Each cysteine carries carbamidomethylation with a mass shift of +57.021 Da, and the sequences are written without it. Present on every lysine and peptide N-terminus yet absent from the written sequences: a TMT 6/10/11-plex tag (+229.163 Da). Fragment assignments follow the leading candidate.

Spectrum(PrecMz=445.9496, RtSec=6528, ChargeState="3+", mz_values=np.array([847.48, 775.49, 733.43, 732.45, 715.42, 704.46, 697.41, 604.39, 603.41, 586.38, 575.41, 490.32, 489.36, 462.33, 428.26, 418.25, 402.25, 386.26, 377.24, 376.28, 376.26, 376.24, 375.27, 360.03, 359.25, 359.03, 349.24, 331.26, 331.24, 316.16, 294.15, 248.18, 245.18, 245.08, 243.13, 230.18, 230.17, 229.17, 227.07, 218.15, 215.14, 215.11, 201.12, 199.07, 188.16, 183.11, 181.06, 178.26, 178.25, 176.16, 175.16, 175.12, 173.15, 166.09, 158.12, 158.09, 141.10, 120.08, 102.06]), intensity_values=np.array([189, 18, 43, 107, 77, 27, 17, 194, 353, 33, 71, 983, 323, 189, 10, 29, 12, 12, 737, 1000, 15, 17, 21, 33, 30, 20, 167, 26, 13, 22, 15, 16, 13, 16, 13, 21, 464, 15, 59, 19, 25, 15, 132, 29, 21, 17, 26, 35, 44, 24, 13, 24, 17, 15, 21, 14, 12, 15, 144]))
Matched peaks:
y1 +K	376.28
y2 +L	489.36
y2++	245.18
y3 +D	604.39
y4 +E	733.43
b1 +F	377.24
b2 +L	490.32
b3 +L	603.41
b4 +E	732.45
b5 +D	847.48
y1-NH3	359.25
y3-H2O	586.38
y4-H2O	715.42
a1	349.24
a2	462.33
a3	575.41
a4	704.46
int LE-CO	215.14
int ED-H2O	227.07
int LE	243.13
int ED	245.08
imm E	102.06
imm F	120.08
cleaved tag	230.17
Putative IDs: {"FLLEDLK": "confident"}
Molecular formula: C58[13C]8H108N10[15N]2O16
Monoisotopic mass: 1334.8215 Da
Matched intensity: 87%
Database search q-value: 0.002
Protein match: DNA-directed RNA polymerase subunit beta' (rpoC, Q250N9)
Protein's organism: Desulfitobacterium hafniense
Order not shown by the fragments: none

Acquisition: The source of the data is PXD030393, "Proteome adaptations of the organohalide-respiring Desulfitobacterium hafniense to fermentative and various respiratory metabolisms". The sample material stems from Desulfitobacterium hafniense DCB-2. Cleaved with trypsin. MS instrument: Orbitrap Fusion Lumos | fragmentation: HCD.